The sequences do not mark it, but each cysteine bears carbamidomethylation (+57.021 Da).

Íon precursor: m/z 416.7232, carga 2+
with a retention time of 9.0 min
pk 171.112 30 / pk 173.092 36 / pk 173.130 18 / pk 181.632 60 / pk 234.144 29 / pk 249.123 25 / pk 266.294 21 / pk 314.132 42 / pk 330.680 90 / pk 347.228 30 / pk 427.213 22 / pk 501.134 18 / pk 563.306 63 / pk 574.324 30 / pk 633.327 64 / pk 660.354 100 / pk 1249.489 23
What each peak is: 234.144 [y2 +SK], 347.228 [y3 +L], 563.306 [y5 +TD], 660.354 [y6 +P], 330.680 [y6(2+)], 173.092 [b2 +AT], 314.132 [internal-PTD]
Hits:
- ATPTDLSK, 98%
Elemental formula: C35H61N9O14; Matched intensity: 56%; Bond coverage: 4 of 7; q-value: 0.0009; Protein match: Malate synthase 1 (MLS1, P30952); Organism: Saccharomyces cerevisiae; Precursor neutral mass: 831.432 Da; Order not shown by the fragments: A1-T2, T4-D5, S7-K8

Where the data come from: In terms of species, the sample is from Saccharomyces cerevisiae. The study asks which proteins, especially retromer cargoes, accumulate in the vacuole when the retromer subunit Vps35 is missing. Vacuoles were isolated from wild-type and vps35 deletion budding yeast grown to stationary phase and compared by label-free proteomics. Vacuole isolation from stationary-phase cells; digestion with the Preomics iST kit; label-free DDA on an Orbitrap Eclipse with FAIMS (-45/-65 V); Proteome Discoverer search against UniProt yeast, 1% FDR. Sample details: strain: BY4741; material: isolated vacuoles; genotype: wild type; time: stationary phase. Digestion enzyme: trypsin. Tandem mass spectra were obtained on Orbitrap Eclipse by means of HCD fragmentation.